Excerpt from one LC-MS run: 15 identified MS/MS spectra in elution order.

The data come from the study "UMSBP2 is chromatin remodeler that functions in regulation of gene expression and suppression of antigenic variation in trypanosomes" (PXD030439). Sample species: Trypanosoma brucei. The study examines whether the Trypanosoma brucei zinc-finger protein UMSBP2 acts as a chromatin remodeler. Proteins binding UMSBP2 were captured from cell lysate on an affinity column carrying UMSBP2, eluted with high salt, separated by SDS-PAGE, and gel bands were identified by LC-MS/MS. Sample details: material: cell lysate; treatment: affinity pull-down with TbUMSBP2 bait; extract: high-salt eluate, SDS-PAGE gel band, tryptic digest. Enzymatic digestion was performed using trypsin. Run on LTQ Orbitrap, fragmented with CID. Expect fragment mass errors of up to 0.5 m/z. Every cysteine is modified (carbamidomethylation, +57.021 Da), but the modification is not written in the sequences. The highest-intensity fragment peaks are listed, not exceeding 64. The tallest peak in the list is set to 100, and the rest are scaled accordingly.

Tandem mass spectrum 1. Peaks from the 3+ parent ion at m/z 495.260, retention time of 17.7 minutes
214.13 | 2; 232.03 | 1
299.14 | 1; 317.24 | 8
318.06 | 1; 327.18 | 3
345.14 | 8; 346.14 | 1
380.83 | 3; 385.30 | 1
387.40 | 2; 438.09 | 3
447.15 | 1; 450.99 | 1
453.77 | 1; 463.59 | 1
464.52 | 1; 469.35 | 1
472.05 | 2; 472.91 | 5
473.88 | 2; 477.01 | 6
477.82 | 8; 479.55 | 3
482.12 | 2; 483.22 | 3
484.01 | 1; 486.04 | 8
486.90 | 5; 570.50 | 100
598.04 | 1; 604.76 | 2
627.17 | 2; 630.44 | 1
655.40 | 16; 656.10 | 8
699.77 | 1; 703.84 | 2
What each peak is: 327.18: b4-18; 345.14: b4; 477.82: y8(2+); 570.50: y10(2+); 655.40: y12(2+) or b13(2+)
Assignment: SSGIPSTTIHGDRR [very likely, 90%]
Modified residues: none; Formula: C60H102N22O22; Calculated mass: 1482.7539 Da; Bond coverage: 2 of 13

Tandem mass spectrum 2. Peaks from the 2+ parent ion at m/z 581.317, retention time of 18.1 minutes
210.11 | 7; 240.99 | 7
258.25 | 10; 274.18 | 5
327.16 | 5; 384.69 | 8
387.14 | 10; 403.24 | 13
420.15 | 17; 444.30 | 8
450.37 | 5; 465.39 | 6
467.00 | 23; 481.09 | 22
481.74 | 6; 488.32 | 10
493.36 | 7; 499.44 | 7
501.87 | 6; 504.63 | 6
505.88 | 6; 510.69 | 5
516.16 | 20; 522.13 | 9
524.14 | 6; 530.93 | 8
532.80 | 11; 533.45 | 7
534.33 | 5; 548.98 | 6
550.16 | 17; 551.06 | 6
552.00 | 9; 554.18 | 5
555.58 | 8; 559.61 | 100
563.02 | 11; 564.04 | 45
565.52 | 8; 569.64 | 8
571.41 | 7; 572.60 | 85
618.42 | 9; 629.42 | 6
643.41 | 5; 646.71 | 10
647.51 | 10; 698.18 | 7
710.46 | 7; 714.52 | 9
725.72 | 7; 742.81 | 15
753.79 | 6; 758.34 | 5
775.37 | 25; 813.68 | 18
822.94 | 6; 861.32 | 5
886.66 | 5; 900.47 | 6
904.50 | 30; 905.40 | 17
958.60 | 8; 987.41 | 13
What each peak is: 240.99: b2-17; 258.25: b2; 387.14: b3; 403.24: y4-17; 420.15: y4; 488.32: a4; 516.16: b4; 530.93: y9(2+); 572.60: precursor-18(2+); 758.34: y7-17; 775.37: y7; 813.68: b7; 900.47: b8; 904.50: y8; 905.40: y8 M+1; 987.41: b9
Assignment: TREELIASSR [near certain, 99%]
Modified residues: none; Formula: C47H84N16O18; Calculated mass: 1160.6149 Da; Bond coverage: 8 of 9

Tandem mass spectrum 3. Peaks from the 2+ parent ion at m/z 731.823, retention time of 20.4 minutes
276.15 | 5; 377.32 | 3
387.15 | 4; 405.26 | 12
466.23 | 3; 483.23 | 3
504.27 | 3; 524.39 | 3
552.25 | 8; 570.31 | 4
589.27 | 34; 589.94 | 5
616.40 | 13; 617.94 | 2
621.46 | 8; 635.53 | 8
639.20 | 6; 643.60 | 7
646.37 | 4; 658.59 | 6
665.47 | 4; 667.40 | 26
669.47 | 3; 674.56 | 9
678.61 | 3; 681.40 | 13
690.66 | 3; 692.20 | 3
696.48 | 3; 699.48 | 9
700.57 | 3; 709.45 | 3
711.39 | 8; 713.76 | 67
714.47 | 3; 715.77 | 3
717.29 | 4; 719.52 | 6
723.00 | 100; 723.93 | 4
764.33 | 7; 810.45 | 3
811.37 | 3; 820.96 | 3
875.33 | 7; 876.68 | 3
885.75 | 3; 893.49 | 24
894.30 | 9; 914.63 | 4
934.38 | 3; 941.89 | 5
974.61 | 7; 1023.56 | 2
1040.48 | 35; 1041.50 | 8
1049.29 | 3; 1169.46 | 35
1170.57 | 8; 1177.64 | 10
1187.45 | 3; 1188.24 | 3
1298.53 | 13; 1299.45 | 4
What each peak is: 276.15: y2; 405.26: y3 or b4-18; 552.25: b5-18; 570.31: b5; 589.27: y9(2+); 635.53: y5; 667.40: y11(2+); 681.40: b6-18; 699.48: b6; 700.57: b6 M+1; 723.00: precursor-18(2+); 764.33: y6; 810.45: b7-18; 893.49: y7; 894.30: y7 M+1; 1023.56: y8-17; 1040.48: y8; 1041.50: y8 M+1; 1169.46: b10-18; 1170.57: b10-18 M+1; 1177.64: y9; 1187.45: b10; 1298.53: b11-18; 1299.45: b11-18 M+1
Assignment: EGVHFEETEEEK [near certain, 99%]
Modified residues: none; Formula: C62H91N15O26; Calculated mass: 1461.6260 Da; Bond coverage: 7 of 11

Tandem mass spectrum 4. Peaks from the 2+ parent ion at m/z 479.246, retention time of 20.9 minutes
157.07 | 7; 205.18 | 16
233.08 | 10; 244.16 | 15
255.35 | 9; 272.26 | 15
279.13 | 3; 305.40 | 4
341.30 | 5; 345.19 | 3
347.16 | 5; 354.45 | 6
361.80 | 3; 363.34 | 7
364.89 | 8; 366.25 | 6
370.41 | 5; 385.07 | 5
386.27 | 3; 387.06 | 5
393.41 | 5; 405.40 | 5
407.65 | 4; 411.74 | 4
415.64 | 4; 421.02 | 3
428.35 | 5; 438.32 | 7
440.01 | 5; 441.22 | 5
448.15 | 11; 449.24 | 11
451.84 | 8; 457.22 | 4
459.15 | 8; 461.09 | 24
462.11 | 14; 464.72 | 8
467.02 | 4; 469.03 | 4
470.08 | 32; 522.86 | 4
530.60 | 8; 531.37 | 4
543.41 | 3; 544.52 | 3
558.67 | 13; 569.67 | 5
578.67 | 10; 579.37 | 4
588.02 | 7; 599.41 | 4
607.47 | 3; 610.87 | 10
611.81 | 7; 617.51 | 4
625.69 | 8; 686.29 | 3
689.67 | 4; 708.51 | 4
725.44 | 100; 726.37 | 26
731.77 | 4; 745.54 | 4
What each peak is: 205.18: a2; 233.08: b2; 272.26: y2; 347.16: b3; 459.15: b4-17; 470.08: precursor-18(2+); 686.29: b6; 725.44: y6; 726.37: y6 M+1
Assignment: TMNEPLPR [very likely, 95%]
Modified residues: none; Formula: C40H68N12O13S; Calculated mass: 956.4750 Da; Bond coverage: 3 of 7

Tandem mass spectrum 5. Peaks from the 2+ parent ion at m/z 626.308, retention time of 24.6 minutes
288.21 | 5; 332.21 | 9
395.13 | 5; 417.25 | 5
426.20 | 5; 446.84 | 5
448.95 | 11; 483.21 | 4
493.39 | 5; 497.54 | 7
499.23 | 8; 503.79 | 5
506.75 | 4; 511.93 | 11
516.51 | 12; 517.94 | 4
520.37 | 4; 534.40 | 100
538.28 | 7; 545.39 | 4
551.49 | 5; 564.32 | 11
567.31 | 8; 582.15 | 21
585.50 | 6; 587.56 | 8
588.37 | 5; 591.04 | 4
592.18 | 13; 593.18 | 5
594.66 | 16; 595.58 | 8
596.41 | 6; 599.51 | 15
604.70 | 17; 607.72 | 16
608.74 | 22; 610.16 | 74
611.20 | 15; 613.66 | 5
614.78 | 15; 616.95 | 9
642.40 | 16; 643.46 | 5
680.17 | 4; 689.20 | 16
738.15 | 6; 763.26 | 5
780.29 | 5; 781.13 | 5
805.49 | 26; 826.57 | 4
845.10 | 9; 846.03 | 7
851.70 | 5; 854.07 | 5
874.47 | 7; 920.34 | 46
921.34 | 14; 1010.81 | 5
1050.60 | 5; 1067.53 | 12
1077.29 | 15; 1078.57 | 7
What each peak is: 288.21: y2; 332.21: b3; 534.40: y8(2+); 545.39: y4; 610.16: b5; 611.20: b5 M+1; 642.40: y5; 643.46: y5 M+1; 805.49: y6; 920.34: y7; 921.34: y7 M+1; 1067.53: y8
Assignment: ALM(+15.99)DYPEQIR [near certain, 99%]
Modified residues: oxidation on M3; Formula: C54H86N14O18S; Calculated mass: 1250.5965 Da; Bond coverage: 6 of 9

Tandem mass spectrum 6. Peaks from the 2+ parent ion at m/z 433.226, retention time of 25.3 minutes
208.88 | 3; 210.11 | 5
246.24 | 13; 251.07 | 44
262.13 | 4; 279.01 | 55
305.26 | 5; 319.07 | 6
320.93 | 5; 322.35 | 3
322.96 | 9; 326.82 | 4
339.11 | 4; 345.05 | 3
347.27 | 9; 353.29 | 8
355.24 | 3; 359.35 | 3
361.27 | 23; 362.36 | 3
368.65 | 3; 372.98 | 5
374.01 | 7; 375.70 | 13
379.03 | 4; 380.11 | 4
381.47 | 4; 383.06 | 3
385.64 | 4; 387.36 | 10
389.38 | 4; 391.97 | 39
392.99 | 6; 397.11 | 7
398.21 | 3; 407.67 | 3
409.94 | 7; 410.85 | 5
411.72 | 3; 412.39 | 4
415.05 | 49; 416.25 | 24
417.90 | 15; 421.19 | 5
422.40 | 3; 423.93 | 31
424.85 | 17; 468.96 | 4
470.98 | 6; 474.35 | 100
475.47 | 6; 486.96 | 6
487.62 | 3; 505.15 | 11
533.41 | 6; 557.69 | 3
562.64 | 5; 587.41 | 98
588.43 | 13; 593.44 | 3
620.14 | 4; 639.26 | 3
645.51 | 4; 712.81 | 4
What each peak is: 246.24: y2; 251.07: a2; 279.01: b2; 361.27: y3; 362.36: y3 M+1; 375.70: y6(2+); 423.93: precursor-18(2+); 474.35: y4; 475.47: y4 M+1; 587.41: y5; 588.43: y5 M+1
Assignment: DYILDAR [near certain, 98%]
Modified residues: none; Formula: C38H60N10O13; Calculated mass: 864.4341 Da; Bond coverage: 5 of 6

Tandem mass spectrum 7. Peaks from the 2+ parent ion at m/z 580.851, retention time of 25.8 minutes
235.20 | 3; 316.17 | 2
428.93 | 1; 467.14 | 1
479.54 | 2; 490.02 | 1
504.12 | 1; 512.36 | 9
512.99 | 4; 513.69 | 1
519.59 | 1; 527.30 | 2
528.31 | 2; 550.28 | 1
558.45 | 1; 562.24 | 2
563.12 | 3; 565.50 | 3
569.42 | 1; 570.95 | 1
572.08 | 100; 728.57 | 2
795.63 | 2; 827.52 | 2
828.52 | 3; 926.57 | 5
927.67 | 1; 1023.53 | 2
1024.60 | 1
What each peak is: 235.20: b2; 512.36: y9(2+); 572.08: precursor-18(2+); 728.57: y6; 926.57: y8; 927.67: y8 M+1
Assignment: HPVVQQLLAR [very likely, 90%]
Modified residues: none; Formula: C52H89N17O13; Calculated mass: 1159.6826 Da; Bond coverage: 3 of 9

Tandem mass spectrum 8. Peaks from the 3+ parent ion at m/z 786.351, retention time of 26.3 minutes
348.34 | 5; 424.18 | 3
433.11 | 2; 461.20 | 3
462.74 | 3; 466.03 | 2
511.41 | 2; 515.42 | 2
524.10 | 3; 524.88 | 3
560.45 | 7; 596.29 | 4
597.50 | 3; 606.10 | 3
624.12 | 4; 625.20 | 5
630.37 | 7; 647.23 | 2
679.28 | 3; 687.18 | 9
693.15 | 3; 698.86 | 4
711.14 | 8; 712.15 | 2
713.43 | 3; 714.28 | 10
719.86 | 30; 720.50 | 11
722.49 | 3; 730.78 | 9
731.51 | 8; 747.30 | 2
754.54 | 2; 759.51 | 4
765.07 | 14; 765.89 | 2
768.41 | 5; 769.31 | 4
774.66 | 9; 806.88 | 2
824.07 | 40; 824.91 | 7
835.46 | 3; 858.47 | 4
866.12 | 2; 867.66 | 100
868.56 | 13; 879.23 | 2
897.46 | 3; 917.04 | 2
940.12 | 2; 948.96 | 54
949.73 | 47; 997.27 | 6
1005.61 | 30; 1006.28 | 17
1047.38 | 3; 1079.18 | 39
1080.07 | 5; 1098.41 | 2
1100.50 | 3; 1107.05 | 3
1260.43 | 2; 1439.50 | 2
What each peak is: 348.34: b3; 461.20: b4; 630.37: y10(2+); 687.18: y11(2+); 711.14: b6 or b13-18(2+); 719.86: y18(3+); 720.50: b13(2+); 730.78: y12(2+); 768.41: b7; 824.07: y14(2+); 867.66: y15(2+); 897.46: b8; 948.96: y16(2+); 1005.61: y17(2+); 1079.18: y18(2+); 1098.41: b10; 1439.50: b13
Assignment: AEM(+15.99)LYSGESNPDEKYYM(+15.99)GIK [near certain, 99%]
Modified residues: oxidation on M3 and oxidation on M17; Formula: C102H153N23O37S2; Calculated mass: 2356.0239 Da; Bond coverage: 10 of 19

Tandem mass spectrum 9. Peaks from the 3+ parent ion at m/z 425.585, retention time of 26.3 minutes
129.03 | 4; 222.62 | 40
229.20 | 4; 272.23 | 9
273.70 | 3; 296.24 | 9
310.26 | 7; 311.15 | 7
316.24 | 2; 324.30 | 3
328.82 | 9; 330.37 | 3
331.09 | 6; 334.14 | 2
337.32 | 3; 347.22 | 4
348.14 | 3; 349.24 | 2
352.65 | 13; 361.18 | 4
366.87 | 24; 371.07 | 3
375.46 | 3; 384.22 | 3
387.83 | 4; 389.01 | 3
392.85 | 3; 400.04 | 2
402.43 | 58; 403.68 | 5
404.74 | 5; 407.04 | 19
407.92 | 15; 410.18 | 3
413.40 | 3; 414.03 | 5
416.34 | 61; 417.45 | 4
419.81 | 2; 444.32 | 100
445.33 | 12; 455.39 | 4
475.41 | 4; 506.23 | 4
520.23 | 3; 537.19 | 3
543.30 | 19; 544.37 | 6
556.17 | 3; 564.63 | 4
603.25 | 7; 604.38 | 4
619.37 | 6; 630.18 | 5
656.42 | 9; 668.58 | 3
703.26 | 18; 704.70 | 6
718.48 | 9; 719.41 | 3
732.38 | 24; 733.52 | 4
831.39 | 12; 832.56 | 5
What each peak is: 222.62: y4(2+); 272.23: y5(2+); 310.26: b5(2+); 328.82: y6(2+); 347.22: y3; 366.87: b6(2+); 416.34: b7(2+); 444.32: y4; 445.33: y4 M+1; 543.30: y5; 544.37: y5 M+1; 619.37: b5; 656.42: y6; 732.38: b6; 733.52: b6 M+1; 831.39: b7; 832.56: b7 M+1
Assignment: VKDLYLVPAEK [near certain, 99%]
Modified residues: none; Formula: C60H99N13O17; Calculated mass: 1273.7282 Da; Bond coverage: 4 of 10

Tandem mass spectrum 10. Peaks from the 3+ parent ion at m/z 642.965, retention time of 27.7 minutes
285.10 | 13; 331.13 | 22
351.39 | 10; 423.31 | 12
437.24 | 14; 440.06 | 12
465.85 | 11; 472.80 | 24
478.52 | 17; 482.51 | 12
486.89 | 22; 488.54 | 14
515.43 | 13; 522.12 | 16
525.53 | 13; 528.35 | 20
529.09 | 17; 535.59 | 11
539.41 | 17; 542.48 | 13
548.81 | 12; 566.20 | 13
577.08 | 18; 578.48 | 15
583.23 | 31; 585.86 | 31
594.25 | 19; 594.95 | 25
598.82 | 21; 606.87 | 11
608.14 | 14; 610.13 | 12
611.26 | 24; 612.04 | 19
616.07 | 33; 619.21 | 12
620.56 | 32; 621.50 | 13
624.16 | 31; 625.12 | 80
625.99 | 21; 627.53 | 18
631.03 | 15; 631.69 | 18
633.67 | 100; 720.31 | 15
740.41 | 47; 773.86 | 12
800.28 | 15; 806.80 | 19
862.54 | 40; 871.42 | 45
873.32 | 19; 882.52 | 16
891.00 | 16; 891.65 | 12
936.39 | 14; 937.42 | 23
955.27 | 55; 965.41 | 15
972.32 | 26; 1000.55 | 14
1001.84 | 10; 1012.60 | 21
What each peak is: 437.24: b8(2+); 486.89: b9(2+); 515.43: b10(2+); 594.25: b12(2+) or y5-17; 611.26: y5; 740.41: y6; 806.80: y15(2+); 871.42: y16(2+); 873.32: b8; 891.00: b17(2+); 955.27: y9; 972.32: b9
Assignment: ANEDSEKVVGSAEEMGFK [near certain, 99%]
Modified residues: none; Formula: C80H127N21O32S; Calculated mass: 1925.8677 Da; Bond coverage: 8 of 17

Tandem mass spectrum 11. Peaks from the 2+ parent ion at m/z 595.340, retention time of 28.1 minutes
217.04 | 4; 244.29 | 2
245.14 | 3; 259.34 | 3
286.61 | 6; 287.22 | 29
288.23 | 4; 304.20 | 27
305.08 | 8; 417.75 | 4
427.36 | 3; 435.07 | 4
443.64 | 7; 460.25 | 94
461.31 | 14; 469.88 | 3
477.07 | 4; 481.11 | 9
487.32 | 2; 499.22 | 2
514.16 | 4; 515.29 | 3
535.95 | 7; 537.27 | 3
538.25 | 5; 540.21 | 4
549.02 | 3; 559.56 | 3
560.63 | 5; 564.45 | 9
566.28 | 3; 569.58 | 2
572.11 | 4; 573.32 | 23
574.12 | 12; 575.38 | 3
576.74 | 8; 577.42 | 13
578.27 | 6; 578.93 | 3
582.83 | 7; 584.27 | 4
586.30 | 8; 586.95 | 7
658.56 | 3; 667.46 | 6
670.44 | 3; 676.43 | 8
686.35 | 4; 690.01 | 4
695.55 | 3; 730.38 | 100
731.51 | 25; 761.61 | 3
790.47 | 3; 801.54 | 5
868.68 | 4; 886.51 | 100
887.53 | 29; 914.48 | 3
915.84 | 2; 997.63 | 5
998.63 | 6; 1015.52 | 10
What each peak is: 287.22: b2-17; 304.20: b2; 460.25: y4; 461.31: y4 M+1; 575.38: y5; 586.30: precursor-18(2+); 676.43: y6; 730.38: b6; 731.51: b6 M+1; 801.54: b7; 886.51: y8; 887.53: y8 M+1; 914.48: b8; 997.63: b9-18; 1015.52: b9
Assignment: FRPLTDALTR [near certain, 99%]
Modified residues: none; Formula: C53H88N16O15; Calculated mass: 1188.6615 Da; Bond coverage: 7 of 9

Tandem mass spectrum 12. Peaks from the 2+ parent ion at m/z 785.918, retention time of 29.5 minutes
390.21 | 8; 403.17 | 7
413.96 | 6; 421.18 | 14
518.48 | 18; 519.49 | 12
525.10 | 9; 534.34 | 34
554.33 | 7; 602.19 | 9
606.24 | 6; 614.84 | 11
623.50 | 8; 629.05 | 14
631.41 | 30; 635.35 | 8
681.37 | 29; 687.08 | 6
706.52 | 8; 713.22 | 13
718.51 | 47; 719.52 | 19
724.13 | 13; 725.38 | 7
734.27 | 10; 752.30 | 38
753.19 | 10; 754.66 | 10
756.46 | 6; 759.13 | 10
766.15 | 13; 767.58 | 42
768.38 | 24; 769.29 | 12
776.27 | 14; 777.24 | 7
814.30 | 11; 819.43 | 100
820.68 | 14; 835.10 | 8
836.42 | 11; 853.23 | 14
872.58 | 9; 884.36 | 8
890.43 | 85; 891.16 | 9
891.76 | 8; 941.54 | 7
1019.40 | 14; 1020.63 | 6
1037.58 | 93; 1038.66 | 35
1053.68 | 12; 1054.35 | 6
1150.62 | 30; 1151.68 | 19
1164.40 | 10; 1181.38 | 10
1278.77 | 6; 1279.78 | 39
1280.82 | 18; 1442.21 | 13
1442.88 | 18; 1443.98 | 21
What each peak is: 390.21: y3; 403.17: b3-18; 421.18: b3; 518.48: y4; 534.34: b4; 631.41: y5; 681.37: b5; 718.51: y6; 719.52: y6 M+1; 734.27: b6-18; 752.30: b6; 753.19: b6 M+1; 819.43: y7; 836.42: b7-17; 872.58: y8-18; 890.43: y8; 1037.58: y9; 1038.66: y9 M+1; 1053.68: b9; 1150.62: y10; 1151.68: y10 M+1; 1279.78: y11; 1280.82: y11 M+1; 1442.88: y12
Assignment: KYELFATSLQQSR [near certain, 99%]
Modified residues: none; Formula: C70H111N19O22; Calculated mass: 1569.8151 Da; Bond coverage: 10 of 12

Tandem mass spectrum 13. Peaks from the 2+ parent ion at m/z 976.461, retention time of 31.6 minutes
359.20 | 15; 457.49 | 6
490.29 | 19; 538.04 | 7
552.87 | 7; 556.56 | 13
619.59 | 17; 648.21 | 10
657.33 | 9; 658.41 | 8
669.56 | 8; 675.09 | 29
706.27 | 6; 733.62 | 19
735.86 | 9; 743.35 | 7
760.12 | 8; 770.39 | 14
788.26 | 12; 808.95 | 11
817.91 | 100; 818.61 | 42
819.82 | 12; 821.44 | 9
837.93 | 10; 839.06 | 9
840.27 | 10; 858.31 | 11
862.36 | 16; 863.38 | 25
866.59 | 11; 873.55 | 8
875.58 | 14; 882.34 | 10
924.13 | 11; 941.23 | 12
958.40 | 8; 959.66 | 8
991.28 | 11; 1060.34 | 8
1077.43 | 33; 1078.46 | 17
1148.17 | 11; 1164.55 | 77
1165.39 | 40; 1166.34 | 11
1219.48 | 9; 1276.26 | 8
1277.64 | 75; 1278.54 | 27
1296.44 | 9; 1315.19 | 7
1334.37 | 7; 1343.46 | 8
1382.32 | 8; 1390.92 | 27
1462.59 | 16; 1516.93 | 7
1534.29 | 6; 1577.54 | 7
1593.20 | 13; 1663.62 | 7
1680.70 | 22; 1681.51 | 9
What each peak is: 359.20: y3; 490.29: y4; 657.33: b6-18; 770.39: b7-18; 788.26: b7; 817.91: y14(2+); 862.36: y7; 873.55: y15-18(2+); 875.58: b8; 1060.34: y9-17; 1077.43: y9; 1078.46: y9 M+1; 1164.55: y10; 1165.39: y10 M+1; 1219.48: b11; 1277.64: y11; 1278.54: y11 M+1; 1390.92: y12; 1462.59: b13; 1663.62: b15-17; 1680.70: b15; 1681.51: b15 M+1
Assignment: TSEPFILSSQENEMSPR [near certain, 99%]
Modified residues: none; Formula: C82H130N22O31S; Calculated mass: 1950.8993 Da; Bond coverage: 10 of 16

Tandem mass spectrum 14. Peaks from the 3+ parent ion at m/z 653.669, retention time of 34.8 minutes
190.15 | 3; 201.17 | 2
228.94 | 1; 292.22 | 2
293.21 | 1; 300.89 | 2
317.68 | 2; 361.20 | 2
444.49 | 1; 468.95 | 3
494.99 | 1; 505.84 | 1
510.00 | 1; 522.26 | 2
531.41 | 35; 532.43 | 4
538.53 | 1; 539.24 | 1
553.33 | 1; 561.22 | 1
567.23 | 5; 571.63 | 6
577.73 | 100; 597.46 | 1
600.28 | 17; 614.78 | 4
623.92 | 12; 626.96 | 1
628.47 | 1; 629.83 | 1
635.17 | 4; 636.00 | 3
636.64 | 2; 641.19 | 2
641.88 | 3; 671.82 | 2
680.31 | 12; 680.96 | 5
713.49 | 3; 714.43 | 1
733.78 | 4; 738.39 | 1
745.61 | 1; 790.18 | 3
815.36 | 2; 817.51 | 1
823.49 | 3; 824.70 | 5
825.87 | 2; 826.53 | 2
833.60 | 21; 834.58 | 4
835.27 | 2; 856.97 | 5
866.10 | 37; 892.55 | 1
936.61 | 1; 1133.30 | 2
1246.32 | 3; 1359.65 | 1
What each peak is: 468.95: y11(3+); 567.23: b10(2+); 577.73: y15(3+); 600.28: y5; 614.78: b11-18(2+); 623.92: b11(2+); 680.31: b12(2+); 713.49: y6; 714.43: y6 M+1; 826.53: y7; 833.60: b15-18(2+); 856.97: y15-18(2+); 866.10: y15(2+); 1133.30: b10
Assignment: DLPGTADHYYLIPDIQK [very likely, 90%]
Modified residues: none; Formula: C90H135N21O28; Calculated mass: 1957.9785 Da; Bond coverage: 5 of 16

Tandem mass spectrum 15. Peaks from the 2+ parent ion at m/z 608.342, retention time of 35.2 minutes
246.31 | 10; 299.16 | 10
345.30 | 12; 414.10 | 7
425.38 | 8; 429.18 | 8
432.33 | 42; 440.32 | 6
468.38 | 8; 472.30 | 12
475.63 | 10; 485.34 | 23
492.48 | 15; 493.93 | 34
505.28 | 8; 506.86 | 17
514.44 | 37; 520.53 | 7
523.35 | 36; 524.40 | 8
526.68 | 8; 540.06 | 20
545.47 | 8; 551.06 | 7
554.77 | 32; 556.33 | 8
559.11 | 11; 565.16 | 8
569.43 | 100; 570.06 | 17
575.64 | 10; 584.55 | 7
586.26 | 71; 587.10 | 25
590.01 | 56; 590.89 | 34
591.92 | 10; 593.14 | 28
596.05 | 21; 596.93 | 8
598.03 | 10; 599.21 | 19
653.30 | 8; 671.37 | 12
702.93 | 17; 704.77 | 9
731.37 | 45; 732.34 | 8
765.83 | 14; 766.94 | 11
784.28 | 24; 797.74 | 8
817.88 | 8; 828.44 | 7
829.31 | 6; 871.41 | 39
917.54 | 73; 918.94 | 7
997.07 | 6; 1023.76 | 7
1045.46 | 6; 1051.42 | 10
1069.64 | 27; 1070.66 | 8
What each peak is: 246.31: y2; 299.16: b3; 345.30: y3; 432.33: y4; 468.38: b4-17; 485.34: b4; 523.35: y9(2+); 545.47: y5; 556.33: b5; 599.21: precursor-18(2+); 653.30: b6-18; 671.37: b6; 731.37: y7; 732.34: y7 M+1; 784.28: b7; 871.41: b8; 917.54: y8; 1045.46: y9; 1069.64: b10; 1070.66: b10 M+1
Assignment: GLQWADISVVK [near certain, 99%]
Modified residues: none; Formula: C56H90N14O16; Calculated mass: 1214.6659 Da; Bond coverage: 9 of 10